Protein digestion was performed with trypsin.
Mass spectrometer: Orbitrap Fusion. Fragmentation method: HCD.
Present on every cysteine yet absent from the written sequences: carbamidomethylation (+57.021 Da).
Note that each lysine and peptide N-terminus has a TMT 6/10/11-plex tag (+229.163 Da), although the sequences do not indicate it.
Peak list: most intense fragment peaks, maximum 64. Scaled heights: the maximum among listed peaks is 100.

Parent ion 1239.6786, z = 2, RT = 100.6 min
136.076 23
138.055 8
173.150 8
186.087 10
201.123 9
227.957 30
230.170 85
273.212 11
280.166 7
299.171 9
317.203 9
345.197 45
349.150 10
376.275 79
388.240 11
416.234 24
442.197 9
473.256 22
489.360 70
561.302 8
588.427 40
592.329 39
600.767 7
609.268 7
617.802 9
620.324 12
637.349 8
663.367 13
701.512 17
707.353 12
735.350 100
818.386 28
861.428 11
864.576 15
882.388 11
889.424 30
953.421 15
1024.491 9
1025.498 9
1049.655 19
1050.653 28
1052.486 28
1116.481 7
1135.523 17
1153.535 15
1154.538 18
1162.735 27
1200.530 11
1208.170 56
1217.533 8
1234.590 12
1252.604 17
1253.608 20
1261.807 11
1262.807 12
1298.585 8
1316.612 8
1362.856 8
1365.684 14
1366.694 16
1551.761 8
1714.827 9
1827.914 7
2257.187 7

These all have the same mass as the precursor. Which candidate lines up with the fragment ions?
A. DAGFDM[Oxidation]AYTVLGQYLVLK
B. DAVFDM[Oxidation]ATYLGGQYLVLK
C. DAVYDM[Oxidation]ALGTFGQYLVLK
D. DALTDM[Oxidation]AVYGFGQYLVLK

DAGFDM[Oxidation]AYTVLGQYLVLK, listed as A. Looking at matched b and y ions, we get 19 for A, 8 for B, 8 for C and 8 for D.

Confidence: good, 90%
Ions assigned: 376.28: y1, 489.36: y2, 588.43: y3, 701.51: y4, 864.58: y5, 1049.66: y7, 1162.74: y8, 1261.81: y9, 1362.86: y10, 345.20: b1, 416.23: b2, 473.26: b3, 620.32: b4, 735.35: b5, 882.39: b6, 953.42: b7, 1116.48: b8, 1217.53: b9, 1316.61: b10, 818.39: b6-64, 889.42: b7-64, 1052.49: b8-64, 1153.54: b9-64, 1252.60: b10-64, 1298.59: b10-18, 1365.68: b11-64, 317.20: a1, 388.24: a2, 592.33: a4, 707.35: a5, 186.09: int(GQ), 201.12: int(TV), 299.17: int(LGQ), 349.15: int(GQY), 136.08: immonium Y, 230.17: tag ion, 1154.54: b9-64 13C, 1253.61: b10-64 13C, 1262.81: y9 13C, 1366.69: b11-64 13C